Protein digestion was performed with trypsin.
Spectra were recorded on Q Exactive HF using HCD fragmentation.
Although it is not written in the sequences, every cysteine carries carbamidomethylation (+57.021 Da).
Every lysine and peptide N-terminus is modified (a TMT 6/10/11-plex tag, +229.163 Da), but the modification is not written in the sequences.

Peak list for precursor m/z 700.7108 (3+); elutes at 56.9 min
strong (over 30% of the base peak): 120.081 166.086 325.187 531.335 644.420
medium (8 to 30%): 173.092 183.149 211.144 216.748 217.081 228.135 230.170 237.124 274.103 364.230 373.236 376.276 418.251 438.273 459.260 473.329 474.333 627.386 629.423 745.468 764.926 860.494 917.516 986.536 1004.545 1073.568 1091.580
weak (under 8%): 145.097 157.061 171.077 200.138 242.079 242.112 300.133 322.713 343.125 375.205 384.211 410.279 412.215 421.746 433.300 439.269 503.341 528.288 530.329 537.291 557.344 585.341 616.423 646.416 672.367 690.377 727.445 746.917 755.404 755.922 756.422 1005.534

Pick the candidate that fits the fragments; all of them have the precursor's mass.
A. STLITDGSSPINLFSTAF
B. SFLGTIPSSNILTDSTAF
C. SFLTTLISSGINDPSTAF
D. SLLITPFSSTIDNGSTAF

It's A: STLITDGSSPINLFSTAF.

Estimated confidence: 99%
Annotation:
F immonium 120.08
b4 644.42
b3 531.34
y1 166.09
internal PIN 325.19
b9 1091.58
b6 860.49
b5 745.47
y2 237.12
internal PINL 438.27
b9-H2O 1073.57
b7 917.52
internal TD 217.08
internal PI-CO 183.15
b8-H2O 986.54
b8 1004.55
internal TA 173.09
b2 418.25
internal IN 228.14
tag ion 230.17
internal TDG 274.10
internal PI 211.14
internal PINLF 585.34
internal TA-CO 145.10
internal NLF 375.21
a4 616.42
a3 503.34
internal IN-CO 200.14